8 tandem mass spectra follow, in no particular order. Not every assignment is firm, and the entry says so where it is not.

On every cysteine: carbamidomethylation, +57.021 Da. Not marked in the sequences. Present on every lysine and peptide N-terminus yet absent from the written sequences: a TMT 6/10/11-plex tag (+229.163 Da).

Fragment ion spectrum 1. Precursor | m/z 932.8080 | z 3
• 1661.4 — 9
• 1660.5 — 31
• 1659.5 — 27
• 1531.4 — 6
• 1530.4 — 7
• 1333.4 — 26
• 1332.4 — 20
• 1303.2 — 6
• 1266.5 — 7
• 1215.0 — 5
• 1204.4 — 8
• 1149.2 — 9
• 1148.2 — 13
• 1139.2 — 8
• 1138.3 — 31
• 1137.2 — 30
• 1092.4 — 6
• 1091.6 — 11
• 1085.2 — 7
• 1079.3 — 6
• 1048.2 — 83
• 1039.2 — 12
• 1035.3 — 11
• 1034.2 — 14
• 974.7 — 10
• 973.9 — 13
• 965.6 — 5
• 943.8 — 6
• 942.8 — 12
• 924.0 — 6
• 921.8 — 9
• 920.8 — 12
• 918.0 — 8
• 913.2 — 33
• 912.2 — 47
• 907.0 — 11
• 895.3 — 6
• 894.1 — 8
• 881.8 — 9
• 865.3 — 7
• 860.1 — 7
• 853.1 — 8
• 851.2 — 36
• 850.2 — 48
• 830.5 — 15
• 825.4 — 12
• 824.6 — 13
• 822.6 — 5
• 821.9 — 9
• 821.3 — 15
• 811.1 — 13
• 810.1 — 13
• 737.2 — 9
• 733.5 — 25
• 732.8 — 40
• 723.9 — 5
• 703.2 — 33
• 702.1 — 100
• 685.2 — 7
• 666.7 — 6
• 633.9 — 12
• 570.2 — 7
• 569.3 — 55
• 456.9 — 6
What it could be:
* SLFCLPSGGPSPTEPQPLPTNSQR [0.90]
Calculated mass: 2795.4115 Da
Bonds covered: 10 of 23
Protein match: Family with sequence similarity 124, member A (Fam124a, D3Z5V4)
Position in protein: 356-379
Taxon: Mus musculus
Order taken from the database: S1-C4, P6-S7, P10-S11, P12-T13, P15-Q16, P17-L18, P19-R24
Ion assignments: 569.3 = y10++, 702.1 = y6+, 703.2 = y6+ M+1, 732.8 = y13++, 737.2 = b4+, 821.3 = b14-H2O++, 824.6 = y15++, 830.5 = b14++, 850.2 = b5+, 853.1 = y16++, 881.8 = y17++, 894.1 = y8-H2O+, 912.2 = y8+, 913.2 = y8+ M+1, 942.8 = b16++, 973.9 = y19++, 1034.2 = b7+, 1035.3 = b7+ M+1, 1048.2 = b18++, 1137.2 = y10+, 1148.2 = b9+, 1149.2 = b9+ M+1, 1266.5 = y11+, 1332.4 = b11+, 1530.4 = b13+, 1531.4 = b13+ M+1, 1659.5 = b14+, 1660.5 = b14+ M+1

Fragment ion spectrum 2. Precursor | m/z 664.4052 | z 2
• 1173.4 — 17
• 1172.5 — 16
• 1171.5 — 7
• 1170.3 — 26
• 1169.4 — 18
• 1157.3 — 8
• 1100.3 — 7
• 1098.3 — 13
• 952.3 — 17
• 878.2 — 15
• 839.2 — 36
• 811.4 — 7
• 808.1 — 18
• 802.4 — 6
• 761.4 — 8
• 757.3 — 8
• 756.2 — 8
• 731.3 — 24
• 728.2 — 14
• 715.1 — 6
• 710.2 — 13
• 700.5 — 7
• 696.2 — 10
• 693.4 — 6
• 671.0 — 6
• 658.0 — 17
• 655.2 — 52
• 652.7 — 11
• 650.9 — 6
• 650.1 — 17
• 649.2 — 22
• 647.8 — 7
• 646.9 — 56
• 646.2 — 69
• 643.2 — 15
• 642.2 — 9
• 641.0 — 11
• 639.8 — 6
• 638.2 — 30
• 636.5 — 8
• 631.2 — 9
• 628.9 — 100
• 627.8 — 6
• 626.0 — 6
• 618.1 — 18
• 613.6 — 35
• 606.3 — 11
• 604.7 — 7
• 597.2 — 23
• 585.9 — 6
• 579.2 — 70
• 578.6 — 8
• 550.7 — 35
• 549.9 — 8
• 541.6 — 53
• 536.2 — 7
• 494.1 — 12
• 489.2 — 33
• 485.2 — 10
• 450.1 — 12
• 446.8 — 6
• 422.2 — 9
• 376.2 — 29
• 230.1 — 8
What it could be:
* GYFLEIK [0.95]
Calculated mass: 1326.7953 Da
Bonds covered: 5 of 6
Protein match: Cholesterol transporter ABCA5 (Abca5, Q8K448)
Position in protein: 1527-1533
Taxon: Mus musculus
Order taken from the database: G1-Y2
Ion assignments: 376.2 = y1+, 422.2 = a2+, 450.1 = b2+, 489.2 = y2+, 579.2 = b3-H2O+, 597.2 = b3+, 618.1 = y3+, 655.2 = p-H2O++, 710.2 = b4+, 731.3 = y4+, 839.2 = b5+, 878.2 = y5+, 952.3 = b6+

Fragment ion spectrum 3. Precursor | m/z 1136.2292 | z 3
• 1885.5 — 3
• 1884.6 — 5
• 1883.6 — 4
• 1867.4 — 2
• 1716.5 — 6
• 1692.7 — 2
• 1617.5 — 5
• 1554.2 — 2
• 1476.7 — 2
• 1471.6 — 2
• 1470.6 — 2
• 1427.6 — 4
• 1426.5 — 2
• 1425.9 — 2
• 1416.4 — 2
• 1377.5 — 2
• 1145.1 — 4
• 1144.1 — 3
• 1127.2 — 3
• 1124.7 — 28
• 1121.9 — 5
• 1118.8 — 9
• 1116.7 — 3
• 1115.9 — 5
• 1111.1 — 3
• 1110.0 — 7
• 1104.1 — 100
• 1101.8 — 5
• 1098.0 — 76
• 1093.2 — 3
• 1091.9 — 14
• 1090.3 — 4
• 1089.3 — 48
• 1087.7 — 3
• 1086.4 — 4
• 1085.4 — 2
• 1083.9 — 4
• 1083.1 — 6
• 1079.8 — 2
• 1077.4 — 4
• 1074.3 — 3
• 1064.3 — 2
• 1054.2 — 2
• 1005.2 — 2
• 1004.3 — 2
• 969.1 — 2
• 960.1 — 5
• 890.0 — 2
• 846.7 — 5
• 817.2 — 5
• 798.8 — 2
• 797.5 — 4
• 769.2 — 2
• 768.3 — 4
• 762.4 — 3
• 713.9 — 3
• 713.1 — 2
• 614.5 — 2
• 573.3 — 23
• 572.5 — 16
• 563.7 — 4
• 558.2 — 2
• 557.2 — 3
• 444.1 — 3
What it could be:
* LLTPNPGYGTQVGTSPAPTT[Phospho]PTEEEDLRR [0.75]
* LLTPNPGYGTQVGTSPAPTTPT[Phospho]EEEDLRR [0.15]
* LLTPNPGYGTQVGTSPAPT[Phospho]TPTEEEDLRR [0.10]
Protein match: Mucolipin-1 (Mcoln1, Q99J21)
Position in protein: 15-43
Taxon: Mus musculus
Ion assignments for the first candidate: 444.1 = y3+, 557.2 = b3+, 573.3 = y9++, 762.4 = y12++, 768.3 = b5+, 769.2 = b5+ M+1, 797.5 = y14-H3PO4++, 846.7 = y14++, 890.0 = y15++, 1104.1 = p-H3PO4+++, 1124.7 = b9-H2O+ or y20-NH3++, 1426.5 = y11+

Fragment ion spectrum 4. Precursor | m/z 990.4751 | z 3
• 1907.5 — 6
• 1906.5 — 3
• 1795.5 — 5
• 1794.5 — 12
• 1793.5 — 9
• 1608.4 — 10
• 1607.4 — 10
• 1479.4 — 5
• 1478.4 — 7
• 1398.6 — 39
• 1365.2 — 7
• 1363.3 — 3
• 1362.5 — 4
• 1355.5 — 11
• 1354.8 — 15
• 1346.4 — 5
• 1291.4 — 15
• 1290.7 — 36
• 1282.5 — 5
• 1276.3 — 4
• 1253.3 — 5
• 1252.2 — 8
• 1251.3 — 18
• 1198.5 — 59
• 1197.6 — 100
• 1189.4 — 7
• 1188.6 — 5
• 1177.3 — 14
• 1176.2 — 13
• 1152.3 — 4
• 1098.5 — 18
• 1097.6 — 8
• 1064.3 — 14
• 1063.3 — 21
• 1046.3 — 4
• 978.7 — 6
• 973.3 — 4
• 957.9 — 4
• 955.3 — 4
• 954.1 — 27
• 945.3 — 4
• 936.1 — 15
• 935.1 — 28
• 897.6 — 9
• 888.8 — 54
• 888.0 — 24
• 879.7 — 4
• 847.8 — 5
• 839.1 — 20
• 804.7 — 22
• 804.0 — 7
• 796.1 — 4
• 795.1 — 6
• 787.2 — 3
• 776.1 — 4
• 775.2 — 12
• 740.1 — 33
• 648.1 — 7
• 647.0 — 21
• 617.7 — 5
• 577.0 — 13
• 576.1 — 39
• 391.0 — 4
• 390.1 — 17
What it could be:
* ICFGDGDGTVNLESVLQCQAWQSR [0.99]
Calculated mass: 2968.4010 Da
Bonds covered: 14 of 23
Protein match: Lysosomal phospholipase A and acyltransferase (Pla2g15, Q8VEB4)
Position in protein: 354-377
Taxon: Mus musculus
Order taken from the database: I1-T9, N11-L12
Ion assignments: 390.1 = y3+, 391.0 = y3+ M+1, 576.1 = y4+, 577.0 = y4+ M+1, 647.0 = y5+, 648.1 = y5+ M+1, 740.1 = b12++, 775.2 = y6+, 776.1 = y6+ M+1, 795.1 = b13-H2O++, 804.7 = b13++, 839.1 = b14-H2O++ or b14-NH3++, 847.8 = b14++, 888.8 = b15-H2O++ or b15-NH3++, 897.6 = b15++, 935.1 = y7+, 936.1 = y7+ M+1, 954.1 = b16++, 1063.3 = y8+, 1064.3 = y8+ M+1, 1098.5 = b18++, 1152.3 = b9+, 1176.2 = y9+, 1188.6 = b20-H2O++, 1197.6 = b20++, 1251.3 = b10+, 1252.2 = b10+ M+1, 1290.7 = b21++, 1354.8 = b22++, 1362.5 = y11+, 1363.3 = y11+ M+1, 1398.6 = b23++, 1478.4 = b12+, 1479.4 = b12+ M+1, 1607.4 = b13+, 1608.4 = b13+ M+1, 1793.5 = b15+, 1794.5 = b15+ M+1

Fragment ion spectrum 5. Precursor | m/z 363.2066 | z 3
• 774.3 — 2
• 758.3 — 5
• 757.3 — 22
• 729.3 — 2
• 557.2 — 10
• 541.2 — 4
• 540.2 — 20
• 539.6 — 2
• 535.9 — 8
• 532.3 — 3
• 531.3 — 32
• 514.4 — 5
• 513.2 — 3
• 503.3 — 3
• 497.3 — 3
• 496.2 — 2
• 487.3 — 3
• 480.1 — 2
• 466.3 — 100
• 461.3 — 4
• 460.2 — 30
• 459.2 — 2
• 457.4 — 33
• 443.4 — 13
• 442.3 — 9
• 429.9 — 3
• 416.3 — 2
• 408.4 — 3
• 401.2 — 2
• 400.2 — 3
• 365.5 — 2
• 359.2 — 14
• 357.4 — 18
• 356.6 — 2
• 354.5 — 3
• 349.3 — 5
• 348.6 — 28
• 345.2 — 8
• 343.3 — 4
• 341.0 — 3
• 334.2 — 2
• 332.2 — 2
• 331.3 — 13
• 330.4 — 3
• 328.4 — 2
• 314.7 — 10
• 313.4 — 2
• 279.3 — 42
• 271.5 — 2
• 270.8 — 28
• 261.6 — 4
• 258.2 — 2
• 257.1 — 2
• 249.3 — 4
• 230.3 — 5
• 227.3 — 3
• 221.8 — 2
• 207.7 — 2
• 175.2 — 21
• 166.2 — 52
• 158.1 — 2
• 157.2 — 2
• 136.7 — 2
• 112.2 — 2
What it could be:
* ETAPERR [0.99]
Calculated mass: 1086.5985 Da
Bonds covered: 4 of 6
Protein match: Metabotropic glutamate receptor 2 (Grm2, Q14BI2)
Position in protein: 708-714
Taxon: Mus musculus
Order taken from the database: T2-A3, P4-E5
Ion assignments: 166.2 = y2++, 175.2 = y1+, 279.3 = y4++, 314.7 = y5++ or b4++, 331.3 = y2+, 357.4 = p-H2O+++, 359.2 = b1+, 442.3 = b2-H2O+ or y3-H2O+, 457.4 = b6++, 460.2 = y3+ or b2+, 503.3 = a3+, 513.2 = b3-H2O+, 531.3 = b3+, 532.3 = b3+ M+1, 540.2 = y4-NH3+, 541.2 = y4-NH3+ M+1, 557.2 = y4+, 757.3 = b5+, 758.3 = b5+ M+1

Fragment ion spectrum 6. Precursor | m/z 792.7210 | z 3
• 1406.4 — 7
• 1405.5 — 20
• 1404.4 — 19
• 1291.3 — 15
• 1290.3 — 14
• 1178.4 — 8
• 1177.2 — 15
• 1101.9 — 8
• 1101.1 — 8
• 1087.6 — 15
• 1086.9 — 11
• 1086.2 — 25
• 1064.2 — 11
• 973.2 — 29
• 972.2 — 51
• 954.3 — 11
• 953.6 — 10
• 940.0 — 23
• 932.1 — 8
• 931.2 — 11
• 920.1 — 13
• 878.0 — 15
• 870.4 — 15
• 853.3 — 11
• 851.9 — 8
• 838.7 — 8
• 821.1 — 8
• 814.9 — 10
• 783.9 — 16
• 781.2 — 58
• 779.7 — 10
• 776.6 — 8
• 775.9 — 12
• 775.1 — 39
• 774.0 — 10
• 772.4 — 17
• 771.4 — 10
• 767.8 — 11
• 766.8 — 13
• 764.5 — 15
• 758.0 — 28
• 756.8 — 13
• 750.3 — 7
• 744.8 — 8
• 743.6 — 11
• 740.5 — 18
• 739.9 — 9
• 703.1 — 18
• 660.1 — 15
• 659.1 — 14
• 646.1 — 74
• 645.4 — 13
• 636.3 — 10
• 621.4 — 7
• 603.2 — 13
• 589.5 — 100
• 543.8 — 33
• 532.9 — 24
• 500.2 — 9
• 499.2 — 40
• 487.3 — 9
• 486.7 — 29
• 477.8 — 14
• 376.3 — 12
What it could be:
* EFGGEEWILNPTDCPVQR [0.90]
Calculated mass: 2375.1419 Da
Bonds covered: 9 of 17
Protein match: Unconventional myosin-IXa (Myo9a, Q8C170)
Position in protein: 68-85
Taxon: Mus musculus
Order taken from the database: E1-E6, P11-T12, P15-Q17
Ion assignments: 486.7 = y8++, 499.2 = y4+, 500.2 = y4+ M+1, 543.8 = y9++, 646.1 = b9++, 659.1 = y5+, 703.1 = b10++, 750.3 = y12++, 774.0 = y6+, 878.0 = b6+, 972.2 = y8+, 973.2 = y8+ M+1, 1064.2 = b7+, 1086.2 = y9+, 1101.9 = b17++, 1177.2 = b8+, 1178.4 = b8+ M+1, 1290.3 = b9+, 1404.4 = b10+, 1405.5 = b10+ M+1

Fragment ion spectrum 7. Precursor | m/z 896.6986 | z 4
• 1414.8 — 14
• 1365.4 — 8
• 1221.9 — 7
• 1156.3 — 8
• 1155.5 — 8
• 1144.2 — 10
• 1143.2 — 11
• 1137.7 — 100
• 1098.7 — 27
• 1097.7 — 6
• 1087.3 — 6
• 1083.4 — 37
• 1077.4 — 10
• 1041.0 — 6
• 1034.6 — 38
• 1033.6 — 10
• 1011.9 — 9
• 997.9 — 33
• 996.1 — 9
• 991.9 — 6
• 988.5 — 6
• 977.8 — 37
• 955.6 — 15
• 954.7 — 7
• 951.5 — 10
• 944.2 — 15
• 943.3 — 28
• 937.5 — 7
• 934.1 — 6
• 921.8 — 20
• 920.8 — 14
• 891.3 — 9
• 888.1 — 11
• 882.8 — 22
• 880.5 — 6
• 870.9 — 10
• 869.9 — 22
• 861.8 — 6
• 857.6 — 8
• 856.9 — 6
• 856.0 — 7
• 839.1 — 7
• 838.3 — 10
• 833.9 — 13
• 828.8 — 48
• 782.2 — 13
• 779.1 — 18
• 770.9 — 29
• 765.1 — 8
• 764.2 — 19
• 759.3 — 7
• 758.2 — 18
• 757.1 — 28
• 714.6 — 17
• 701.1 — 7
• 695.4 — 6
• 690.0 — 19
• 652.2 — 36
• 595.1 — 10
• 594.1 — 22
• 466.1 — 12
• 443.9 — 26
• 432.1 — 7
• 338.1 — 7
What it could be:
* SDPKPGGTTQEVGQLLQDMGDDVYQQYR [0.99]
Calculated mass: 3582.7666 Da
Bonds covered: 14 of 27
Protein match: E3 ubiquitin-protein ligase HUWE1 (Huwe1, Q7TMY8)
Position in protein: 1965-1992
Taxon: Mus musculus
Order taken from the database: S1-D2, P3-K4, P5-G7, G13-Q14, L16-Q17, D18-V23, Y27-R28
Ion assignments: 338.1 = y2+, 432.1 = b2+, 443.9 = b4++, 466.1 = y3+, 594.1 = y4+, 595.1 = y4+ M+1, 695.4 = y11++, 714.6 = b10++, 757.1 = y5+, 779.1 = b11++, 828.8 = b12++, 920.8 = b14++, 955.6 = a5+, 977.8 = b15++, 1097.7 = b7+, 1143.2 = y19++

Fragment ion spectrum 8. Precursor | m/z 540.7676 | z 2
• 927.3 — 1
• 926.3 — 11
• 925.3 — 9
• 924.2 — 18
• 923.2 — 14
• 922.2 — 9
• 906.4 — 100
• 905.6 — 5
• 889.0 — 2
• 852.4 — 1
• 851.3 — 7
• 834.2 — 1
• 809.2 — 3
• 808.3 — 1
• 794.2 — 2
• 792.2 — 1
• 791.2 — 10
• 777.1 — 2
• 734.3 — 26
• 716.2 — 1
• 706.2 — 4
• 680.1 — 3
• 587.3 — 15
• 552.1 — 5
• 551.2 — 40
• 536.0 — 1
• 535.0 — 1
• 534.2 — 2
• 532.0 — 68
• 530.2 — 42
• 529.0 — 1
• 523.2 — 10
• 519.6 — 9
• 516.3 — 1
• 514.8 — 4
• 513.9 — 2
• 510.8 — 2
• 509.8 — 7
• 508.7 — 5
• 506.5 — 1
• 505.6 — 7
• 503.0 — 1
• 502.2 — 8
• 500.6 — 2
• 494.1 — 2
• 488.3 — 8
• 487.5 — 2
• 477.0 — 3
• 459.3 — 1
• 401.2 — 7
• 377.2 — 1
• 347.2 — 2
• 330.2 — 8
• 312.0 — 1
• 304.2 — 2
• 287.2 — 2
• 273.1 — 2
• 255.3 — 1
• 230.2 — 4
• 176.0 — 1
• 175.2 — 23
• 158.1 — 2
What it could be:
* GNEGFGDR [0.99]
Calculated mass: 1079.5199 Da
Bonds covered: 7 of 7
Protein match: RB1-inducible coiled-coil protein 1 (Rb1cc1, Q9ESK9)
Position in protein: 783-790
Taxon: Mus musculus
Order taken from the database: none
Ion assignments: 158.1 = y1-NH3+, 175.2 = y1+, 273.1 = y2-NH3+, 287.2 = b1+, 330.2 = y3-NH3+, 401.2 = b2+, 477.0 = y4-NH3+, 494.1 = y4+, 502.2 = a3+, 530.2 = b3+, 532.0 = p-H2O++, 534.2 = y5-NH3+, 551.2 = y5+, 552.1 = y5+ M+1, 587.3 = b4+, 734.3 = b5+, 791.2 = b6+, 792.2 = b6+ M+1, 794.2 = y7+, 906.4 = b7+

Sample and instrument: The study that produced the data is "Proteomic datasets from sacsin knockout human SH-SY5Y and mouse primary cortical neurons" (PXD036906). Organism(s): Mus musculus. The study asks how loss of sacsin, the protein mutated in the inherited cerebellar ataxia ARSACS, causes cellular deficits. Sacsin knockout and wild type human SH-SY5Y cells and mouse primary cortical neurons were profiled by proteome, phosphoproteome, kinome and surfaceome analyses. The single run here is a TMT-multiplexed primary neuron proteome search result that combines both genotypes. Proteins were cut into peptides with trypsin. Fragmentation was carried out by CID. Fragments were measured at unit resolution, so match them within 0.5 m/z.